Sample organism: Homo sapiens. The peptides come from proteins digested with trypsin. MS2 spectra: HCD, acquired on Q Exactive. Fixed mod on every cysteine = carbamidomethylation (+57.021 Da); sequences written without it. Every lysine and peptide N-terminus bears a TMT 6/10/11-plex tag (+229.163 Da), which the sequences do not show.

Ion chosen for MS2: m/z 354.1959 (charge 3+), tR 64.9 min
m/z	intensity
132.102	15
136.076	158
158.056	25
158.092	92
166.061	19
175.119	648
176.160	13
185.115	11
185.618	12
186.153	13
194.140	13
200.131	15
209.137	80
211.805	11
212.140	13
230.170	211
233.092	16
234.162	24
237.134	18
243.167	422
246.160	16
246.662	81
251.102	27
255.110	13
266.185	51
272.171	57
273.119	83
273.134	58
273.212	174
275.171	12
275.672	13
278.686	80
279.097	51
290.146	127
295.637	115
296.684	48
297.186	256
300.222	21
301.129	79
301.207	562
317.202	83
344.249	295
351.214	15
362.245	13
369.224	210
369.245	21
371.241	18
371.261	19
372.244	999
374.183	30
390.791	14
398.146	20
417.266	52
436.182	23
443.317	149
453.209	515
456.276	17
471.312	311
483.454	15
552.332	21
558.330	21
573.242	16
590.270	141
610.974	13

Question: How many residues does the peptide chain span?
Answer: 7 residues.

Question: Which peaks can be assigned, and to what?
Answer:
136.076 immonium Y
158.092 y1-NH3
175.119 y1
230.170 tag ion
237.134 internal VH
251.102 internal YD-CO
273.119 y2-NH3
273.134 internal HY-CO
273.212 a1
279.097 internal YD
290.146 y2
295.637 y4++
301.129 internal HY
301.207 b1
344.249 a2
372.244 b2
436.182 y3-NH3
443.317 a3
453.209 y3
471.312 b3
573.242 y4-NH3
590.270 y4

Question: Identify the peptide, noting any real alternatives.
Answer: AAVHYDR - 99%

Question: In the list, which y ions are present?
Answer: y1, y2, y3 and y4.

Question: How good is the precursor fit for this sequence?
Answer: By calculation the m/z is 354.1961, which means an error of -0.5 ppm.

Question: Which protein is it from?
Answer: THO complex subunit 4 (ALYREF, Q86V81), residues 135 to 141.

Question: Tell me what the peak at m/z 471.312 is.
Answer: The signal at m/z 471.312 is annotated b3: the first 3 residues (AAV), charge 1+.